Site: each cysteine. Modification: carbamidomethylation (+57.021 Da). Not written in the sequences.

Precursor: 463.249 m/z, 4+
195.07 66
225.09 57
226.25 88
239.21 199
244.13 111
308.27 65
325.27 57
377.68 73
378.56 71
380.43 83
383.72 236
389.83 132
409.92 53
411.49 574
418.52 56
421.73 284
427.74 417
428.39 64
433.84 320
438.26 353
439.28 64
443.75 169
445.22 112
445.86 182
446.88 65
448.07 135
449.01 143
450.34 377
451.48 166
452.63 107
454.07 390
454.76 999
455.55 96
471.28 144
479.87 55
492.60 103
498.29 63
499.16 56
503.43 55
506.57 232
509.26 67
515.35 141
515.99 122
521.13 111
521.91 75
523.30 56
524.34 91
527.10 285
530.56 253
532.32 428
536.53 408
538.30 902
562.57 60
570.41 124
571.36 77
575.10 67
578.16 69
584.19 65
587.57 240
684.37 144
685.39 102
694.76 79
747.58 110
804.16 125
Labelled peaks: y15 3+ (538.30) | y8 2+ (411.49) | b11 3+ (427.74) | b15 3+ (536.53) | y11 2+ (587.57) | b2 (239.21) | y5 (471.28) | y7 (684.37) | b9 2+ (515.35) | b10 3+ (389.83) | b15 2+ (804.16) | y6 (570.41) | b4-H2O (445.22) | y2 (244.13) | b14 2+ (747.58) | y10 2+ (523.30)
Peptide candidates:
1. THSHTIKSHHNVGGLPK (very strong)
Modified residues: none
Calculated monoisotopic mass: 1848.9707 Da
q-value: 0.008
Precursor neutral mass: 1848.967 Da
Order not shown by the fragments: T1-H2, S3-I6, S8-H9, P16-K17

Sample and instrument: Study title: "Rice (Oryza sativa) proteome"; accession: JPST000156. The sample is from Oryza sativa. The sample: material: undifferentiated cultured cells; extract: tryptic digest. The sample was digested using trypsin. The mass spectrometer used for acquisition was LTQ Orbitrap. Fragment m/z values are accurate only to about 0.5.